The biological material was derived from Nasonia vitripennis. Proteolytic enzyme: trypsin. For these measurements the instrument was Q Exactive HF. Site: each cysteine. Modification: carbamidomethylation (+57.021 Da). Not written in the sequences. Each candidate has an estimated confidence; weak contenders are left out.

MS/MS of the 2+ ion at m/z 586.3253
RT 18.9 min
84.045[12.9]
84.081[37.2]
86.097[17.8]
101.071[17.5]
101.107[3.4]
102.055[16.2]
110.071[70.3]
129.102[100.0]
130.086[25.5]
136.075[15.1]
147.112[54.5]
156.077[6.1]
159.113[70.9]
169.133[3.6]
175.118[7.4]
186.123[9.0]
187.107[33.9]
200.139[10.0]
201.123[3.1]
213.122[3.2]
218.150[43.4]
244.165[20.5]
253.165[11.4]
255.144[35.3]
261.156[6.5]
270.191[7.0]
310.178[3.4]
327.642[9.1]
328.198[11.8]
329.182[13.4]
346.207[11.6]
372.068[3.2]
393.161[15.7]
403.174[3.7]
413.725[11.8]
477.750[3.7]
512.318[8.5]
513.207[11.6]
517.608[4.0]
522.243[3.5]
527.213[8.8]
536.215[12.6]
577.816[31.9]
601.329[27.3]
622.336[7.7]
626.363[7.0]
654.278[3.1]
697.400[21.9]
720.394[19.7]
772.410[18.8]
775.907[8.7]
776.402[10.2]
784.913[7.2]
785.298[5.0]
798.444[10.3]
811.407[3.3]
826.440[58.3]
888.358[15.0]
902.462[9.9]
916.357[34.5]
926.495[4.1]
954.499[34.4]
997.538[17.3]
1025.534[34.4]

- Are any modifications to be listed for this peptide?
  No, none to report.

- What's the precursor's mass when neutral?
  Computed: 1170.636 Da. Method: (m/z − 1.00728) × 2.

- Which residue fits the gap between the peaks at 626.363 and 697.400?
  The gap amounts to 71.037; the matching residue is alanine (A) at residue mass 71.037.

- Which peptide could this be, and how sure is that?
  IRLENAEQAK, high

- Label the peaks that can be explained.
  y1 +K = 147.112 | y2 +A = 218.150 | y3 +Q = 346.207 | y8 = 902.462 | b2 +IR = 270.191 | b4 +LE = 512.318 | b5 +N = 626.363 | b6 +A = 697.400 | b7 +E = 826.440 | b7^2 = 413.725 | b8 +Q = 954.499 | b8^2 = 477.750 | b9 +A = 1025.534 | y1-18 = 129.102 | y1-17 = 130.086 | y2-18 = 200.139 | y2-17 = 201.123 | y3-18 = 328.198 | y3-17 = 329.182 | b2-17 = 253.165 | a7 = 798.444 | a9 = 997.538 | p-17^2 = 577.816 | imm. E-18 = 84.045 | imm. K-17 = 84.081 | imm. L/I = 86.097 | imm. Q = 101.071 | imm. K = 101.107 | imm. E = 102.055